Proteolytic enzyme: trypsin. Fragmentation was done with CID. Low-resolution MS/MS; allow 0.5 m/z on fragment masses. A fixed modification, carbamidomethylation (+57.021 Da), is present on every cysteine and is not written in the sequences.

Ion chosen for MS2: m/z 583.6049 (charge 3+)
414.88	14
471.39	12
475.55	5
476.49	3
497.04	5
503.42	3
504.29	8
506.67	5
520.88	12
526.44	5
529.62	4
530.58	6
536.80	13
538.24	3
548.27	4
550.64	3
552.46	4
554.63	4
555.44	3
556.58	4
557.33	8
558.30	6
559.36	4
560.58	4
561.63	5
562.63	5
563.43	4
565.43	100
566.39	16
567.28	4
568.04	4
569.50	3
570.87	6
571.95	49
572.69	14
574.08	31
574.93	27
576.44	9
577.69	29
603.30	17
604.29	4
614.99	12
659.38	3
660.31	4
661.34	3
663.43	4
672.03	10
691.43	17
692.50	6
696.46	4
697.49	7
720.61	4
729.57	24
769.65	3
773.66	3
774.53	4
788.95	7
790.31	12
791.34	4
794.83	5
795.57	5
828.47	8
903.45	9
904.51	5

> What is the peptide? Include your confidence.
QYDNVGMLHDTNSVR, probability 99%

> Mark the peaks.
414.88 y7^2 | 471.39 y8^2 | 504.29 b4-17 | 520.88 b9-18^2 | 536.80 y9^2 | 565.43 y10^2 | 576.44 y5 | 577.69 p-18^3 | 603.30 b5-17 | 604.29 b5-17 iso1 | 614.99 y11^2 | 672.03 y12^2 | 691.43 y6 | 692.50 y6 iso1 | 729.57 y13^2 or b13-18^2 | 790.31 b7-18 | 791.34 b7-18 iso1 | 828.47 y7 | 903.45 b8-18 | 904.51 b8-18 iso1

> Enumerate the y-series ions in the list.
y5, y6, y7, y8, y9, y10, y11 and y12.

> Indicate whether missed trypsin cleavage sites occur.
The peptide contains none.

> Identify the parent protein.
Metabotropic glutamate receptor 3 (CGI_10001665, K1RWX7), residues 2816 to 2830; the same sequence is also encoded elsewhere (other genes: 3).